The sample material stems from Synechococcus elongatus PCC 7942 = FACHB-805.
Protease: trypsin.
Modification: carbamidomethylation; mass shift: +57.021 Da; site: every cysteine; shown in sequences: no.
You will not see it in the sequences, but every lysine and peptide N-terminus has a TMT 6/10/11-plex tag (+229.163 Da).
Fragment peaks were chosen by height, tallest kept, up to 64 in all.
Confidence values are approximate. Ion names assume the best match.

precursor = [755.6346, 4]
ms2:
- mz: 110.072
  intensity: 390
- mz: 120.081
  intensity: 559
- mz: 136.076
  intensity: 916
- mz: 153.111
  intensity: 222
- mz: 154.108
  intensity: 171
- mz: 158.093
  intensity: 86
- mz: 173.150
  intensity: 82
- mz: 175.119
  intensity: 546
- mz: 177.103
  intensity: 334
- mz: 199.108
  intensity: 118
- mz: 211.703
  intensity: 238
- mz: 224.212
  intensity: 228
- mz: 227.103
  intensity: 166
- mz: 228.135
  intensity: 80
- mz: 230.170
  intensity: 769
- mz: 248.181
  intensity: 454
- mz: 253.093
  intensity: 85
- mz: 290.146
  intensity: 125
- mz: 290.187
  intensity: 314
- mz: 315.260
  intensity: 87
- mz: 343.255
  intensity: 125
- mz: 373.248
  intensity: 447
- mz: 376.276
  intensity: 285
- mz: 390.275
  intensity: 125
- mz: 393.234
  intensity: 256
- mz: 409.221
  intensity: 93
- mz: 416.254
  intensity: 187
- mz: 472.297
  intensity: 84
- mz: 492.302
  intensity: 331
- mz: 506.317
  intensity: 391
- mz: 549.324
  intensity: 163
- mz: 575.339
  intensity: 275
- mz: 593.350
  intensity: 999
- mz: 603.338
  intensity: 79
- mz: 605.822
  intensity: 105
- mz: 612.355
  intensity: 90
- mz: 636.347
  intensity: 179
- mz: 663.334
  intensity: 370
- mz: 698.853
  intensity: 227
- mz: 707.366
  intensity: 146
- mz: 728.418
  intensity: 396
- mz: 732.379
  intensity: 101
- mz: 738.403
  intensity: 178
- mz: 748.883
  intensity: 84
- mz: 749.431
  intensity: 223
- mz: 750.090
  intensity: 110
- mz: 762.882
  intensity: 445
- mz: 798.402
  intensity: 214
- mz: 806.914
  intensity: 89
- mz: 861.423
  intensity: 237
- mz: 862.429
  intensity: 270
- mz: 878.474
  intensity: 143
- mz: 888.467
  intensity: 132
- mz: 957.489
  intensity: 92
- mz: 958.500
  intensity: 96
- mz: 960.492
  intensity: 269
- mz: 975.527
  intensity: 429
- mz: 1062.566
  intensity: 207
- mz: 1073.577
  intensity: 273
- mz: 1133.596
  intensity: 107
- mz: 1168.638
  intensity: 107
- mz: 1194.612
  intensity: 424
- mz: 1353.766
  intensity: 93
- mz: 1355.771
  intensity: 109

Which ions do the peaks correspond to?
175.119 (y_1 +R), 409.221 (y_3 +AY), 636.347 (y_5 +NI), 749.431 (y_6 +L), 878.474 (y_7 +E), 975.527 (y_8 +P), 1062.566 (y_9 +S), 1133.596 (y_10 +A), 472.297 (b_2 +EL), 603.338 (b_3 +M), 732.379 (b_4 +E), 861.423 (b_5 +E), 960.492 (b_6 +V), 1073.577 (b_7 +I), 605.822 (b_8++ +H), 663.334 (b_9++ +D), 698.853 (b_10++ +A), 762.882 (b_11++ +Q), 798.402 (b_12++ +A), 862.429 (b_13++ +Q), 158.093 (y_1-NH3), 958.500 (y_8-NH3), 575.339 (a_3), 199.108 (int(PE-CO)), 227.103 (int(PE)), 228.135 (int(LN)), 253.093 (int(HD)), 110.072 (H immonium), 136.076 (Y immonium), 230.170 (cleaved tag)

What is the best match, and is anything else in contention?
- ELMEEVIHDAQAQYASPELNIAYR	secure, 98%